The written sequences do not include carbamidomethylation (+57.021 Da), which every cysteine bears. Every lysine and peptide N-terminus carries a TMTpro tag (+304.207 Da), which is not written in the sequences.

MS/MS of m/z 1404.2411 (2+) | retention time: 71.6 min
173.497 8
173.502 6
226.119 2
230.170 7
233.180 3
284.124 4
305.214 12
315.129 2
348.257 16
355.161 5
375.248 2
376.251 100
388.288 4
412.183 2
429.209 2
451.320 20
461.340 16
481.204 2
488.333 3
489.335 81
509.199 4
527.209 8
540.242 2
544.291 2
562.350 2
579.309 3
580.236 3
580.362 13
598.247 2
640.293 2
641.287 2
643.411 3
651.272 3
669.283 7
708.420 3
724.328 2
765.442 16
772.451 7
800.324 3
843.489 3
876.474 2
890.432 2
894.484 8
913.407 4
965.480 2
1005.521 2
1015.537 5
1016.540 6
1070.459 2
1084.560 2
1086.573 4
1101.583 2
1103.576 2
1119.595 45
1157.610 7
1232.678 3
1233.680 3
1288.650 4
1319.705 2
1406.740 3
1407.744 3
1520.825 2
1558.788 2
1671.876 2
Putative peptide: AIPGEAGDAAMLSSLPQEGQEK
Est. probability: 0.99
Elemental formula: C108[13C]14H201N27[15N]4O41S
Monoisotopic mass: 2806.4668 Da
Matched intensity: 83%
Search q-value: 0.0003
Protein match: Regulator of microtubule dynamics protein 3 (Rmdn3, Q66H15)
Position in protein: 68-89
Taxon: Rattus norvegicus
Measured neutral mass: 2806.468 Da
Stretches of unproven order: P3-G4, G7-D8, P16-Q17
Explained peaks:
376.251	b1
489.335	b2
1119.595	y7
451.320	y1
348.257	a1
461.340	a2
765.442	y4
580.362	y2
305.214	tag ion
894.484	y5
527.209	int. PGEAGD
772.451	b5
1157.610	b10
669.283	int. PQEGQE
1016.540	b8 13C
355.161	int. PQE
1015.537	b8
284.124	int. PGE
1086.573	b9
1288.650	b11
1407.744	y10 13C
1406.740	y10
1233.680	y8 13C
843.489	b6
1232.678	y8
643.411	b4
708.420	y3
1101.583	y7-H2O
226.119	int. PQ
412.183	int. PQEG
876.474	y5-H2O
1319.705	y9
315.129	int. QEG
562.350	y2-H2O
540.242	int. PQEGQ
1005.521	y6-NH3

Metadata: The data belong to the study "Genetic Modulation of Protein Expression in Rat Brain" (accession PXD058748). Species of origin: Rattus norvegicus. Recorded for this sample: material: whole brain. Protease used: trypsin. MS/MS on Orbitrap Fusion, fragmentation by HCD.